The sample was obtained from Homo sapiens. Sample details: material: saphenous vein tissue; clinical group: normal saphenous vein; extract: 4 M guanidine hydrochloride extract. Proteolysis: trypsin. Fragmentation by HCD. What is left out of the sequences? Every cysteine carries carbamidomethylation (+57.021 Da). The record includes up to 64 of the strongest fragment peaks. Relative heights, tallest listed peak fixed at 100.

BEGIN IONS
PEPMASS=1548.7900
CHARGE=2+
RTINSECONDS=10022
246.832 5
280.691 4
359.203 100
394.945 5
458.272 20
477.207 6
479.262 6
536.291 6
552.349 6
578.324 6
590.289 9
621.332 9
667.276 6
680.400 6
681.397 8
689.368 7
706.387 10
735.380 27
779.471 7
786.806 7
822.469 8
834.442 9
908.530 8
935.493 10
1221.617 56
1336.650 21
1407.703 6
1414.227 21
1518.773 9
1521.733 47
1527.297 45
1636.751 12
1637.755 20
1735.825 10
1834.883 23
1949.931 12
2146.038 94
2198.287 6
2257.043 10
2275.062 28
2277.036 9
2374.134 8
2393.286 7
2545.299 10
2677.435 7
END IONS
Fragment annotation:
359.203: y3 +PSR
458.272: y4 +V
621.332: y5 +Y
735.380: y6 +N
834.442: y7 +V
935.493: y8 +T
1221.617: y11 +GTQ
1336.650: y12 +D
1407.703: y13 +A
1521.733: y14 +N
1636.751: y15 +D
1735.825: y16 +V
1834.883: y17 +V
1949.931: y18 +D
2146.038: y20 +PV
2275.062: y21 +E
2374.134: y22 +V
822.469: b8
2257.043: y21-H2O
536.291: b5-NH3
706.387: b7-NH3
1637.755: y15 isotope
Ranking: {"[+43.0058]-VQGPKGLVEPVDVVDNADGTQTVNYVPSR": "99%"}
Elemental formula: C133H214N38O47
Protein's organism: Homo sapiens